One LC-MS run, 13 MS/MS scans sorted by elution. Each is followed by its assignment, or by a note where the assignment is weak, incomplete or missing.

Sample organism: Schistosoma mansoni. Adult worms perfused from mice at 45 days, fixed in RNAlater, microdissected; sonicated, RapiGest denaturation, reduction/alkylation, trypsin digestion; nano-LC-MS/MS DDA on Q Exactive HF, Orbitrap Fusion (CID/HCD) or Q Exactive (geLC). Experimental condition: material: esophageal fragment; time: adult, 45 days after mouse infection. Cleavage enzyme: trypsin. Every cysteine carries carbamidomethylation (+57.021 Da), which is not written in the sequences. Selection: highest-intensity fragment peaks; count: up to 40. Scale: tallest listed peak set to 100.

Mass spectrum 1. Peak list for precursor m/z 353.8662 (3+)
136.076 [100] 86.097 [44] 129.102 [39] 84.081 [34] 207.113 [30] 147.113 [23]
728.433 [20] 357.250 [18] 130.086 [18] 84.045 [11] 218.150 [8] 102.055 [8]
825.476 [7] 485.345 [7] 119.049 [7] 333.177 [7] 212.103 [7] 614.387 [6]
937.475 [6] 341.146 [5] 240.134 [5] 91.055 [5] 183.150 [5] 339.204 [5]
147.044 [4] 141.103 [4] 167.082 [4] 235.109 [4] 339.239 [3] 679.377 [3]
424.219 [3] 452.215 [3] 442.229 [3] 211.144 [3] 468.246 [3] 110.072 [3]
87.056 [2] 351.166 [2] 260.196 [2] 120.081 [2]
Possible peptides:
* YAPNEKPIK (firm)
Marked peaks:
| m/z | ion |
|---|---|
| 147.113 | y1 |
| 260.196 | y2 |
| 357.250 | y3 |
| 485.345 | y4 |
| 614.387 | y5 |
| 728.433 | y6 |
| 825.476 | y7 |
| 235.109 | b2 |
| 129.102 | y1-H2O |
| 130.086 | y1-NH3 |
| 339.239 | y3-H2O |
| 207.113 | a2 |
| 183.150 | internal PI-CO |
| 211.144 | internal PI |
| 212.103 | internal PN |
| 341.146 | internal PNE |
| 679.377 | internal PNEKPI |
| 84.045 | Imm-E-H2O |
| 84.081 | Imm-K-NH3 |
| 86.097 | Imm-L/I |
| 87.056 | Imm-N |
| 102.055 | Imm-E |
| 136.076 | Imm-Y |

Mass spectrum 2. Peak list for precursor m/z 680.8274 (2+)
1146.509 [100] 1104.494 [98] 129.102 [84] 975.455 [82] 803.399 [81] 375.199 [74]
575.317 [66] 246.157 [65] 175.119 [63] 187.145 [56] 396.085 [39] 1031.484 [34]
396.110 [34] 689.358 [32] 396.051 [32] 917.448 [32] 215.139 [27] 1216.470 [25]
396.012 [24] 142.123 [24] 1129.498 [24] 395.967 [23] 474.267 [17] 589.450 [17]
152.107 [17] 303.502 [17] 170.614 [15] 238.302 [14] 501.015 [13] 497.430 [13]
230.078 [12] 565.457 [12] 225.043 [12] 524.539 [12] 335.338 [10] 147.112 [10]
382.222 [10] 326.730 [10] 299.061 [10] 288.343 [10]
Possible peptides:
* LTDNNNNTVEAR (firm)
Marked peaks:
| m/z | ion |
|---|---|
| 175.119 | y1 |
| 246.157 | y2 |
| 375.199 | y3 |
| 474.267 | y4 |
| 575.317 | y5 |
| 689.358 | y6 |
| 803.399 | y7 |
| 917.448 | y8 |
| 1031.484 | y9 |
| 1146.509 | y10 |
| 215.139 | b2 |
| 1129.498 | y10-NH3 |
| 187.145 | a2 |
| 230.078 | internal DN |

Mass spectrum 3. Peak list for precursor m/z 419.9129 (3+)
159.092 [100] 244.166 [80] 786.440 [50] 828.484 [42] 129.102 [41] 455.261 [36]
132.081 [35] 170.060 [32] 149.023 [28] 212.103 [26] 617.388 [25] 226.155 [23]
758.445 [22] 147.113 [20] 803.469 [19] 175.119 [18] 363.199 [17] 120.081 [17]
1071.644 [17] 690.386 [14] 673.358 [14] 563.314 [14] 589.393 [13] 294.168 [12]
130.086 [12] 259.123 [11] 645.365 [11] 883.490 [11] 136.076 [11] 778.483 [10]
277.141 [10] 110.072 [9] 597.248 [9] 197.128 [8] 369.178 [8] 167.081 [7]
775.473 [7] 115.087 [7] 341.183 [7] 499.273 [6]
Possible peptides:
* WHRPIIPNPK (firm)
Marked peaks:
| m/z | ion |
|---|---|
| 147.113 | y1 |
| 244.166 | y2 |
| 455.261 | y4 |
| 778.483 | y7 |
| 1071.644 | y9 |
| 690.386 | b5 |
| 803.469 | b6 |
| 129.102 | y1-H2O |
| 130.086 | y1-NH3 |
| 226.155 | y2-H2O |
| 341.183 | y3-NH3 |
| 673.358 | b5-NH3 |
| 786.440 | b6-NH3 |
| 883.490 | b7-NH3 |
| 499.273 | b8-NH3²⁺ |
| 775.473 | a6 |
| 212.103 | internal PN |
| 294.168 | internal HR |
| 110.072 | Imm-H |
| 159.092 | Imm-W |

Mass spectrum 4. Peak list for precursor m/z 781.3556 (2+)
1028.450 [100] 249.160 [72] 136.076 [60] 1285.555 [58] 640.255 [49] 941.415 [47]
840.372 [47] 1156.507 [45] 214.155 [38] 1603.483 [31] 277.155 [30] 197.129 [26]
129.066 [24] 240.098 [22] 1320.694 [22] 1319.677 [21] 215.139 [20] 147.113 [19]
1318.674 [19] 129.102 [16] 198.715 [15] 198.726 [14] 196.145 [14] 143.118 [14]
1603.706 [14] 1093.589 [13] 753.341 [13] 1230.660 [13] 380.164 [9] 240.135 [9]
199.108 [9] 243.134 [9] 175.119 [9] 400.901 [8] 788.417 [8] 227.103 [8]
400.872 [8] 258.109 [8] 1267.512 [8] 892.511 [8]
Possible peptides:
* YLEQSTSLSCMSR (firm)
Marked peaks:
| m/z | ion |
|---|---|
| 175.119 | y1 |
| 640.255 | y5 |
| 753.341 | y6 |
| 840.372 | y7 |
| 941.415 | y8 |
| 1028.450 | y9 |
| 1156.507 | y10 |
| 1285.555 | y11 |
| 277.155 | b2 |
| 249.160 | a2 |
| 215.139 | internal LE-CO |
| 240.098 | internal EQ-H2O |
| 243.134 | internal LE |
| 258.109 | internal EQ |
| 136.076 | Imm-Y |

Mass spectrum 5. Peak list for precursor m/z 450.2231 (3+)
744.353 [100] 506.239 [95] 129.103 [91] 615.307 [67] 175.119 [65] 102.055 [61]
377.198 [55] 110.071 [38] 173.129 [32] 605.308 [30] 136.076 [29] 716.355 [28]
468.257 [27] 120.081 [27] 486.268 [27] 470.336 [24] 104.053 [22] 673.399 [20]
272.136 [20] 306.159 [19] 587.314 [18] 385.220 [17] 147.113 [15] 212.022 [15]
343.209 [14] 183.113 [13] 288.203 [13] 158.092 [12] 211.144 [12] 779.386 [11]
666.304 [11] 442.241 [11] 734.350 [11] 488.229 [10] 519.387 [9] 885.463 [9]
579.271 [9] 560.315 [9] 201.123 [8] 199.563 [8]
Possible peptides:
* RDLTEEVEAMR (firm)
Marked peaks:
| m/z | ion |
|---|---|
| 175.119 | y1 |
| 306.159 | y2 |
| 377.198 | y3 |
| 506.239 | y4 |
| 605.308 | y5 |
| 734.350 | y6 |
| 272.136 | b2 |
| 385.220 | b3 |
| 486.268 | b4 |
| 615.307 | b5 |
| 744.353 | b6 |
| 158.092 | y1-NH3 |
| 488.229 | y4-H2O |
| 468.257 | b4-H2O |
| 587.314 | a5 |
| 716.355 | a6 |
| 102.055 | Imm-E |
| 104.053 | Imm-M |

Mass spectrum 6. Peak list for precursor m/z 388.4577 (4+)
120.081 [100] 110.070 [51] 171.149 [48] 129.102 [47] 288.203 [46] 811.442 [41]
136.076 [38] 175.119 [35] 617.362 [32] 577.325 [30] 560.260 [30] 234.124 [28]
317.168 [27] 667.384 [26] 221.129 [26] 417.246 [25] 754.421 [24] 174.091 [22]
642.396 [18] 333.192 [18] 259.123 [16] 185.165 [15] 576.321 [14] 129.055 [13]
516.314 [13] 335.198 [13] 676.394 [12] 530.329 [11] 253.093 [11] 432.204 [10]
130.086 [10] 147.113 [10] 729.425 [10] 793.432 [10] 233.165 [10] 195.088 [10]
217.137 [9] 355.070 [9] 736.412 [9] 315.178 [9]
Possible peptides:
* INFLDHGHTVEIR (firm)
Marked peaks:
| m/z | ion |
|---|---|
| 175.119 | y1 |
| 288.203 | y2 |
| 417.246 | y3 |
| 516.314 | y4 |
| 617.362 | y5 |
| 754.421 | y6 |
| 811.442 | y7 |
| 736.412 | y6-H2O |
| 793.432 | y7-H2O |
| 195.088 | internal HG |
| 253.093 | internal DH |
| 110.070 | Imm-H |
| 120.081 | Imm-F |

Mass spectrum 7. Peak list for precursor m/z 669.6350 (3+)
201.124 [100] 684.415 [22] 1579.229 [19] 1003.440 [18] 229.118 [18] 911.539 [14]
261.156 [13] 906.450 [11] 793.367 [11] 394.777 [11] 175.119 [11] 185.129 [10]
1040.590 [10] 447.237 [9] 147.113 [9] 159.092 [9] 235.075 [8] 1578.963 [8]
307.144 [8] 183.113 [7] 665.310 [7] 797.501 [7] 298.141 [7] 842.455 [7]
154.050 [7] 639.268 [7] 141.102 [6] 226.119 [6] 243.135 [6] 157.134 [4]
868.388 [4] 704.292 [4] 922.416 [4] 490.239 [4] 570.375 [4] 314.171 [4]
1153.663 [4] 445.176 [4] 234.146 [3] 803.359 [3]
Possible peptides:
* DLSM(+15.99)VCNHQIQAM(+15.99)WNK (good)
Marked peaks:
| m/z | ion |
|---|---|
| 147.113 | y1 |
| 261.156 | y2 |
| 447.237 | y3 |
| 665.310 | y5 |
| 793.367 | y6 |
| 906.450 | y7 |
| 229.118 | b2 |
| 842.455 | y7-CH4SO |
| 298.141 | b3-H2O |
| 445.176 | b4-H2O |
| 201.124 | a2 |
| 235.075 | internal SM(+15.99) |
| 159.092 | Imm-W |

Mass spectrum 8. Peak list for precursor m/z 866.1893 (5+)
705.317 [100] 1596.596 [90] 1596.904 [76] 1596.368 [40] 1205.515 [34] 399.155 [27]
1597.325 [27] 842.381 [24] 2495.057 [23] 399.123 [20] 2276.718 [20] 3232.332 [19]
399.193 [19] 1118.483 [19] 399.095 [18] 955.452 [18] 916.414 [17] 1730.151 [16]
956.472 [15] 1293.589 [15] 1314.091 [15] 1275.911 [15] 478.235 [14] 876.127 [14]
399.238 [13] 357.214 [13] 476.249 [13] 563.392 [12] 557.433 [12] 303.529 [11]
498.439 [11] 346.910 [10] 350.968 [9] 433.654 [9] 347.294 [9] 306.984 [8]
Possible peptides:
* KVEASETDEESYQKVDSTTYEESHFISHDIHNDVDSR (tentative)
Marked peaks:
| m/z | ion |
|---|---|
| 476.249 | y4 |
| 705.317 | y6 |
| 842.381 | y7 |
| 955.452 | y8 |
| 478.235 | y8²⁺ |
| 357.214 | b3 |
| 1118.483 | b10 |
| 1205.515 | b11 |

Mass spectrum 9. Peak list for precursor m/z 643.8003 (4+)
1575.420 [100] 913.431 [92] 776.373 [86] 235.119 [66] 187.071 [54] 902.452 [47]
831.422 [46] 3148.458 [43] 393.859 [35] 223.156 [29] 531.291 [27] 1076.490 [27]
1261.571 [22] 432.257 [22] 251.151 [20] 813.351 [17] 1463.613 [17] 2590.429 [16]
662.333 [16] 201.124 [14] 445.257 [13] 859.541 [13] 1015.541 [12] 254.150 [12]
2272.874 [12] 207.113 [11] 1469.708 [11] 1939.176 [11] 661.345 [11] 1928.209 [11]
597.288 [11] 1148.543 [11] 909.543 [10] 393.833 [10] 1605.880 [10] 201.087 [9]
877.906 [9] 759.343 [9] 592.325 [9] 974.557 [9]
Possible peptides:
* GEMPPHIFSISDNAYHNMLQDR (good)
Marked peaks:
| m/z | ion |
|---|---|
| 531.291 | y4 |
| 662.333 | y5 |
| 776.373 | y6 |
| 913.431 | y7 |
| 1076.490 | y8 |
| 1261.571 | y10 |
| 1463.613 | y12 |
| 187.071 | b2 |
| 759.343 | y6-NH3 |
| 445.257 | internal PPHI |
| 592.325 | internal PPHIF |

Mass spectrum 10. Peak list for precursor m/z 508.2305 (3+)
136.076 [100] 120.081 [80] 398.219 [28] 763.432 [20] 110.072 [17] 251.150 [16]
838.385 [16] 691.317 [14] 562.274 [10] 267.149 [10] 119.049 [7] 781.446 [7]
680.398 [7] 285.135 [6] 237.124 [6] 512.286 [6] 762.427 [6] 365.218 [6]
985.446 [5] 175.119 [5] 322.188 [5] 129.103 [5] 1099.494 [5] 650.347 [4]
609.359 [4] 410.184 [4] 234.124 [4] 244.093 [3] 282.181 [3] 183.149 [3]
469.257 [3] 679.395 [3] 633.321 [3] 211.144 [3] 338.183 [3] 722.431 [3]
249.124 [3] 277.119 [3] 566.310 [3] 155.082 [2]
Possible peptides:
* FFENFFESHYR (firm)
Marked peaks:
| m/z | ion |
|---|---|
| 175.119 | y1 |
| 338.183 | y2 |
| 562.274 | y4 |
| 691.317 | y5 |
| 838.385 | y6 |
| 985.446 | y7 |
| 1099.494 | y8 |
| 410.184 | y9³⁺ |
| 267.149 | a2 |
| 244.093 | internal EN |
| 249.124 | internal FE-CO |
| 277.119 | internal FE |
| 110.072 | Imm-H |
| 120.081 | Imm-F |
| 136.076 | Imm-Y |

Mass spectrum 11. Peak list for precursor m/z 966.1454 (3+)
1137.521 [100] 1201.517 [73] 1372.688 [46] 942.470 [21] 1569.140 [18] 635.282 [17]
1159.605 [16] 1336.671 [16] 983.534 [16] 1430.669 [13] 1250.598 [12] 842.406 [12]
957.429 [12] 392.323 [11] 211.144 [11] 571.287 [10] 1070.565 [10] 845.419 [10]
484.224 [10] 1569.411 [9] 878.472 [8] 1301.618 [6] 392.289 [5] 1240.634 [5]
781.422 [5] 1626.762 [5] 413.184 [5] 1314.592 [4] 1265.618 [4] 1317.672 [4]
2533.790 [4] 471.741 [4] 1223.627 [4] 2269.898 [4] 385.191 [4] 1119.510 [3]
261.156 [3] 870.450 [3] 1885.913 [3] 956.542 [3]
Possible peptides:
* VIFHPEFLSSTNPLLPM(+15.99)DYEEFVR (good)
Marked peaks:
| m/z | ion |
|---|---|
| 842.406 | y6 |
| 957.429 | y7 |
| 1201.517 | y9 |
| 1314.592 | y10 |
| 870.450 | b7 |
| 983.534 | b8 |
| 1070.565 | b9 |
| 1372.688 | b12 |
| 1137.521 | y9-CH4SO |
| 1250.598 | y10-CH4SO |
| 1240.634 | b11-H2O |

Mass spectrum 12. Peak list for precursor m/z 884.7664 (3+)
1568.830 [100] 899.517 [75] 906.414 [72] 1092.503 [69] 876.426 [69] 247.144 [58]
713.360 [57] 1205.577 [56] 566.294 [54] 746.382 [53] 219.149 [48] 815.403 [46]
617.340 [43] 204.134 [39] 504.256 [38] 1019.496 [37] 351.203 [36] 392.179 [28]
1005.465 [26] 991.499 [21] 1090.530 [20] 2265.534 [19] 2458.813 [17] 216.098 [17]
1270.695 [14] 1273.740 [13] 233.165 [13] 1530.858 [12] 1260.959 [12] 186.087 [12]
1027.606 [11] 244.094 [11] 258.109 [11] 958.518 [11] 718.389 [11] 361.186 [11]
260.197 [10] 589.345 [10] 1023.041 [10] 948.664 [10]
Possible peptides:
* VFIGGVATQTTNEELSEYFSQFGK (good)
Marked peaks:
| m/z | ion |
|---|---|
| 204.134 | y2 |
| 351.203 | y3 |
| 566.294 | y5 |
| 713.360 | y6 |
| 876.426 | y7 |
| 1005.465 | y8 |
| 1092.503 | y9 |
| 1205.577 | y10 |
| 247.144 | b2 |
| 219.149 | a2 |

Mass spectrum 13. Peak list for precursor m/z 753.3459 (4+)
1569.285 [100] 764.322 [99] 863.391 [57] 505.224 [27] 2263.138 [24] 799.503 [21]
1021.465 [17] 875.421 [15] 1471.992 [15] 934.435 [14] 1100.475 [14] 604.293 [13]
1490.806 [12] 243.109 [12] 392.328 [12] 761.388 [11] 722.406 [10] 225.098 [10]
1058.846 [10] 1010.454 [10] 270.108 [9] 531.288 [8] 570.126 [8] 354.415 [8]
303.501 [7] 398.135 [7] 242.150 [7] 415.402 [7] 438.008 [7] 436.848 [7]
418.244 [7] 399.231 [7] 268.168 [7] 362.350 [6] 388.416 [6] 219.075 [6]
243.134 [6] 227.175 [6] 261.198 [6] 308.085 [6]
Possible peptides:
* QNWEDLIHHNMESLLESAVCVNEDK (good)
Marked peaks:
| m/z | ion |
|---|---|
| 505.224 | y4 |
| 604.293 | y5 |
| 764.322 | y6 |
| 863.391 | y7 |
| 934.435 | y8 |
| 1021.465 | y9 |
| 243.109 | b2 |
| 225.098 | b2-H2O |